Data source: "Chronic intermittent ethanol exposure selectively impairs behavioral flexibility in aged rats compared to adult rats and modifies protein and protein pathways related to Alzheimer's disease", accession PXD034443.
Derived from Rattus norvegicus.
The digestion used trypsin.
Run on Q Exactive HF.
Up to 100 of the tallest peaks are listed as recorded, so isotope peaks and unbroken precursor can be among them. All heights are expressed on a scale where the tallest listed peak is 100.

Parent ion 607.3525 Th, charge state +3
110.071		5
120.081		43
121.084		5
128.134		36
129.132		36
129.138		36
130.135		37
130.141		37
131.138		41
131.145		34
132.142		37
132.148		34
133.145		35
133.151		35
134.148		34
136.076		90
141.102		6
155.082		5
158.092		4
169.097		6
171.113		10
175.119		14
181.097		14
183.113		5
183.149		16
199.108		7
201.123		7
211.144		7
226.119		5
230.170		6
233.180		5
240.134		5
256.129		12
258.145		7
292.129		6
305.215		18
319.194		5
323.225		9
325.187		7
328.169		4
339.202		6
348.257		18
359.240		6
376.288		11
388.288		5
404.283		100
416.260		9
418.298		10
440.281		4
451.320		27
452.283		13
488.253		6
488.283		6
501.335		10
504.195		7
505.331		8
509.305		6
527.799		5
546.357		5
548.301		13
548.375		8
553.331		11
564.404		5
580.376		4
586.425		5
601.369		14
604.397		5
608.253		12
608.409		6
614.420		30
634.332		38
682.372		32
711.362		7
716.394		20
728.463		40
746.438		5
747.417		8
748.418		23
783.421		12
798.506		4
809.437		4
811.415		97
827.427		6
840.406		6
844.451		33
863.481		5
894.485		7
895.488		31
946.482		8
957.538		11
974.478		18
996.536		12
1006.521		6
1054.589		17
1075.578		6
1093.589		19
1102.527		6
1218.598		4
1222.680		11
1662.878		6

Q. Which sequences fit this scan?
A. {"[TMTpro]-VPINPTFISMAIGR": "99%"}

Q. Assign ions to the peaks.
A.
| m/z | ion |
|---|---|
| 175.119 | y(1) |
| 416.260 | y(4) |
| 634.332 | y(6) |
| 747.417 | y(7) |
| 894.485 | y(8) |
| 404.283 | b(1) |
| 501.335 | b(2) |
| 614.420 | b(3) |
| 728.463 | b(4) |
| 158.092 | y(1)-NH3 |
| 376.288 | a(1) |
| 586.425 | a(3) |
| 325.187 | internal PIN |
| 120.081 | Imm-F |
| 305.215 | whole tag |
| 128.134 | reporter |
| 129.132 | reporter |
| 129.138 | reporter |
| 130.135 | reporter |
| 130.141 | reporter |
| 131.138 | reporter |
| 131.145 | reporter |
| 132.142 | reporter |
| 132.148 | reporter |
| 133.145 | reporter |
| 133.151 | reporter |
| 134.148 | reporter |
| 121.084 | Imm-F isotope |

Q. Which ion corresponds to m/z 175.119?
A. That peak, m/z 175.119, is y(1): the last residue (R), charge 1+.

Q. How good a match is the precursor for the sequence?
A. Using the theoretical m/z of 607.3523, one obtains an error of +0.3 ppm.

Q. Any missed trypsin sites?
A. None.